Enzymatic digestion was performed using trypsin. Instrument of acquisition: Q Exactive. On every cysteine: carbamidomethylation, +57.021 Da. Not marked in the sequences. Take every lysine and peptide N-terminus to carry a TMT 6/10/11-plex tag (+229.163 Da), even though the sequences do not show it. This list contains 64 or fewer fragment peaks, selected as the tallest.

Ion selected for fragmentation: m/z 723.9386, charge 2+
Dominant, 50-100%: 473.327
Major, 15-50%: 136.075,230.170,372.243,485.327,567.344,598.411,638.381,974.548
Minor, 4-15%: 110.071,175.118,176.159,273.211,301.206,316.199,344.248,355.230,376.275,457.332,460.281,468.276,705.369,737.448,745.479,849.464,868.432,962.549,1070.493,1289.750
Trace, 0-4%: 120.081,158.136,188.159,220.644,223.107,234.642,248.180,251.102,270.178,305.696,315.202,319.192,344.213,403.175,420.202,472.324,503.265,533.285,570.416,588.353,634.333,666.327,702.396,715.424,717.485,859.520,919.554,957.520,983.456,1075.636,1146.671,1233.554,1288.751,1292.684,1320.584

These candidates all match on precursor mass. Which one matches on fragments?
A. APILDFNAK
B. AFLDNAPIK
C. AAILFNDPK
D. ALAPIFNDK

Answer C: AAILFNDPK.

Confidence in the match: 99%
Peak identities:
  120.081 immonium F
  230.170 whole tag
  273.211 a1
  301.206 b1
  344.248 a2
  372.243 b2
  376.275 y1
  457.332 a3
  473.327 y2
  485.327 b3
  570.416 a4
  588.353 y3
  598.411 b4
  702.396 y4
  715.424 prec-NH3 2+
  717.485 a5
  745.479 b5
  849.464 y5
  859.520 b6
  957.520 b7-NH3
  962.549 y6
  974.548 b7
  1075.636 y7
  1146.671 y8